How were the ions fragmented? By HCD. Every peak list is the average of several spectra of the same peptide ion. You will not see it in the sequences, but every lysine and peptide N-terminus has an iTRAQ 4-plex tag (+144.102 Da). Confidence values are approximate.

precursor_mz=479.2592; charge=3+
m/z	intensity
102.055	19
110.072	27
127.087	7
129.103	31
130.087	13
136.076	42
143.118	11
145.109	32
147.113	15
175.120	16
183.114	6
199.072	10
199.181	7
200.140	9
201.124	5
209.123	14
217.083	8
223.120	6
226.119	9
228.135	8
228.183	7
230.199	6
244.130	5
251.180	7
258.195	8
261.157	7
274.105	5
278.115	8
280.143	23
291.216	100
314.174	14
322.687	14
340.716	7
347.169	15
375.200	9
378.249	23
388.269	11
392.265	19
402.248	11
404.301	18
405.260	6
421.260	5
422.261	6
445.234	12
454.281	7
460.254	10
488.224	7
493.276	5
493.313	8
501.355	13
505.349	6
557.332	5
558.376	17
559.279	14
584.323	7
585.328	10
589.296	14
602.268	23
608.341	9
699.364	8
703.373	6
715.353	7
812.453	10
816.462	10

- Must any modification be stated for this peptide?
  None.

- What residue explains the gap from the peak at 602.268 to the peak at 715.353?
  Gap 113.085: leucine or isoleucine (L/I), residue mass 113.084.

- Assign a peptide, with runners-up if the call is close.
  NNDNIIDTTK, probability 99%

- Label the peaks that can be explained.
  * 145.109 = cleaved tag
* 291.216 = y1
* 392.265 = y2
* 488.224 = b3
* 493.313 = y3
* 602.268 = b4
* 608.341 = y4
* 715.353 = b5

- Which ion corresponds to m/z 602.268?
  What appears at m/z 602.268 is b4, namely the first 4 residues (NNDN), charge 1+.

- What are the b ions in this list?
  b3, b4 and b5.